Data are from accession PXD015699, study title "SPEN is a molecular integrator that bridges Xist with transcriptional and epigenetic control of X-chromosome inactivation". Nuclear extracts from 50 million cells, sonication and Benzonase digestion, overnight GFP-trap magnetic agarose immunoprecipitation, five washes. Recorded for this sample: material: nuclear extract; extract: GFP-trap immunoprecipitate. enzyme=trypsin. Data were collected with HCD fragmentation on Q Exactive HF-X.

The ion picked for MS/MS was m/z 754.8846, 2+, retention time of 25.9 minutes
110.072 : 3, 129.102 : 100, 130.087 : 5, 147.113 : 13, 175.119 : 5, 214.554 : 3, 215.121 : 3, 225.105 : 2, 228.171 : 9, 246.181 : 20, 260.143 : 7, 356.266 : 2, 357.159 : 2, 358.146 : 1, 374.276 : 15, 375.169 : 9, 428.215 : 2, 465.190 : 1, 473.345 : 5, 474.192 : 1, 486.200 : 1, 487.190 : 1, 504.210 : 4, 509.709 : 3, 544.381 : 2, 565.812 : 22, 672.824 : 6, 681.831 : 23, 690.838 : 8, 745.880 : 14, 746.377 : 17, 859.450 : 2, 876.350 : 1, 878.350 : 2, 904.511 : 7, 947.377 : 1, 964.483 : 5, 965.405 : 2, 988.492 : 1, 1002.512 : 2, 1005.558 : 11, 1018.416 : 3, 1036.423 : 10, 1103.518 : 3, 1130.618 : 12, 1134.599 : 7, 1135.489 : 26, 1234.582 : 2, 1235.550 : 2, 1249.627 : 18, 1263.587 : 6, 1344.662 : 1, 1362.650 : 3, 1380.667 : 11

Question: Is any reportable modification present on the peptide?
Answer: Negative.

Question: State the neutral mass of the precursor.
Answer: Using (m/z − 1.00728) × 2, the mass is 1507.755 Da.

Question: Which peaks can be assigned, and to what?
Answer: 129.102 [y_1-H2O+] | 130.087 [y_1-NH3+] | 147.113 [y_1+] | 228.171 [y_2-H2O+] | 246.181 [y_2+] | 260.143 [b_2+] | 356.266 [y_3-H2O+] | 357.159 [b_3-H2O+] | 358.146 [b_3-NH3+] | 374.276 [y_3+] | 375.169 [b_3+] | 473.345 [y_4+] | 474.192 [b_9-H2O++] | 486.200 [b_4-H2O+] | 487.190 [b_4-NH3+] | 504.210 [b_4+] | 509.709 [b_10-H2O++] | 544.381 [y_5+] | 672.824 [b_13-H2O++] | 681.831 [b_13++] | 690.838 [y_13++] | 745.880 [precursor-H2O++] | 746.377 [precursor-NH3++] | 878.350 [b_8+] | 904.511 [y_9+] | 947.377 [b_9-H2O+] | 1005.558 [y_10+] | 1018.416 [b_10-H2O+] | 1036.423 [b_10+] | 1134.599 [y_11+] | 1135.489 [b_11+] | 1249.627 [y_12+] | 1263.587 [b_12+] | 1362.650 [b_13+] | 1380.667 [y_13+]

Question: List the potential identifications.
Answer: KMDETDASSAVKVK, probability 99%

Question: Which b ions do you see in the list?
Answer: b2, b3, b4, b8, b10, b11, b12 and b13.

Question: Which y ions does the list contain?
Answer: y1, y2, y3, y4, y5, y9, y10, y11, y12 and y13.